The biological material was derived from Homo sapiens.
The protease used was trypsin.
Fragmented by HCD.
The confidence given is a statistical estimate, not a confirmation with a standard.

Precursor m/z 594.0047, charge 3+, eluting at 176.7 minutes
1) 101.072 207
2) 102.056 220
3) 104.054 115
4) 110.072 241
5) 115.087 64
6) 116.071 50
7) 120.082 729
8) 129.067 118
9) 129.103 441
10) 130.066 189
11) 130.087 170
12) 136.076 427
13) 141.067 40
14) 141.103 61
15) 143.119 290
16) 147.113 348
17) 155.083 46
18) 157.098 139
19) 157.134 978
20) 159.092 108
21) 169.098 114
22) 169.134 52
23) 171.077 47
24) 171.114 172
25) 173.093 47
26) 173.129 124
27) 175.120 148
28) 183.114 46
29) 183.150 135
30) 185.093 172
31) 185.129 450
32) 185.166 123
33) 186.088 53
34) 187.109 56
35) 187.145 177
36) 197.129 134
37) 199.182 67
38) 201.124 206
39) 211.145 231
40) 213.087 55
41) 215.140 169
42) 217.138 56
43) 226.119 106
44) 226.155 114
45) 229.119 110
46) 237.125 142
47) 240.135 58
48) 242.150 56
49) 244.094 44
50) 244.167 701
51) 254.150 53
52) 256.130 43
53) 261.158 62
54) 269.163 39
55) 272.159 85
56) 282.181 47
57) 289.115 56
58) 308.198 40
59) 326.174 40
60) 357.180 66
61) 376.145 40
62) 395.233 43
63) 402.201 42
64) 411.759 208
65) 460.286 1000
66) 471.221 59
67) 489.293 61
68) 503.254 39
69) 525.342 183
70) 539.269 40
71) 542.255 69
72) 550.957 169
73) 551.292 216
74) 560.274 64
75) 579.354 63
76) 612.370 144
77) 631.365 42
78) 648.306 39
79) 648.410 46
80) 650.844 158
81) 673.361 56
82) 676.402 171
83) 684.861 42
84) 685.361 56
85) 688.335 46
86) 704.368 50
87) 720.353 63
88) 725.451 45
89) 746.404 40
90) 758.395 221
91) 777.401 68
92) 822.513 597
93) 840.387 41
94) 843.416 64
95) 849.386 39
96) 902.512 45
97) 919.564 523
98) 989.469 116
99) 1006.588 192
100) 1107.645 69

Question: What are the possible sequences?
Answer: ALSSGGSITSPPLSPALPK
How sure: very strong, 99%

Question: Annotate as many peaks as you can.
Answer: 147.113 y1+ | 244.167 y2+ | 525.342 y5+ | 612.370 y6+ | 725.451 y7+ | 822.513 y8+ | 411.759 y8++ | 919.564 y9+ | 460.286 y9++ | 1006.588 y10+ | 1107.645 y11+ | 185.129 b2+ | 272.159 b3+ | 560.274 b7+ | 673.361 b8+ | 129.103 y1-H2O+ | 130.087 y1-NH3+ | 226.155 y2-H2O+ | 746.404 y16-NH3++ | 254.150 b3-H2O+ | 542.255 b7-H2O+ | 843.416 b10-H2O+ | 157.134 a2+ | 141.103 int PA-CO | 157.098 int SP-CO | 169.098 int PA | 173.129 int LS-CO | 183.114 int LS-H2O | 183.150 int PL-CO | 185.093 int SP | 187.145 int IT-CO | 197.129 int IT-H2O | 201.124 int LS | 211.145 int PL | 215.140 int IT | 256.130 int SPA | 282.181 int PAL | 289.115 int SSGG | 308.198 int PPL | 395.233 int SPPL | 579.354 int PLSPAL

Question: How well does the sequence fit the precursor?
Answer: The m/z calculates to 593.9999, so the error is +8.1 ppm.

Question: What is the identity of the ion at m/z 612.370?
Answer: m/z 612.370 is identified as y6+, representing the last 6 residues (SPALPK), charge 1+.

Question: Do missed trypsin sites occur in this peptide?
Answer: Missed cleavages: none.